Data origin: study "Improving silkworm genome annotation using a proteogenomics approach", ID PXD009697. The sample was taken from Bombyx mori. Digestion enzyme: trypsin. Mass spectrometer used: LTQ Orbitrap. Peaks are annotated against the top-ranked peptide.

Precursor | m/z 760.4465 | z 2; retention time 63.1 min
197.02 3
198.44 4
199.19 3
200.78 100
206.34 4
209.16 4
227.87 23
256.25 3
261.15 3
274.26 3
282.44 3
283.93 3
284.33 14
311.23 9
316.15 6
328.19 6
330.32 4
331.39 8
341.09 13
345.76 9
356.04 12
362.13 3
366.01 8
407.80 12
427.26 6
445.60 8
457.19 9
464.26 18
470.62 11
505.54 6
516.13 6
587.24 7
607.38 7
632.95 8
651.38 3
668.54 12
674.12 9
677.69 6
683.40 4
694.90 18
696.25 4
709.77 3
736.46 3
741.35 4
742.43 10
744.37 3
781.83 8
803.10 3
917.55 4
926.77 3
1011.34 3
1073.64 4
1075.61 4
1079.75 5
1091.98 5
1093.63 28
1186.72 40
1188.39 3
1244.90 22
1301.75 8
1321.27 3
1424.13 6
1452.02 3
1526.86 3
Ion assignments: 316.15 -> y3-H2O | 328.19 -> b3 | 427.26 -> b4 | 651.38 -> b12^2 | 694.90 -> b13^2 | 736.46 -> b7 | 1073.64 -> b10 | 1075.61 -> y10-H2O | 1093.63 -> y10 | 1186.72 -> b11 | 1301.75 -> b12
Peptide matches:
- DIVVPLVSHLIDSL - fairly confident
PTMs: none
Precursor mass error: +8.4 ppm
Bond coverage: 7 of 13
Precursor neutral mass: 1518.878 Da
Termini: one end was not made by the enzyme
Residues the ladder does not order: D1-V3, P5-V7, S8-L10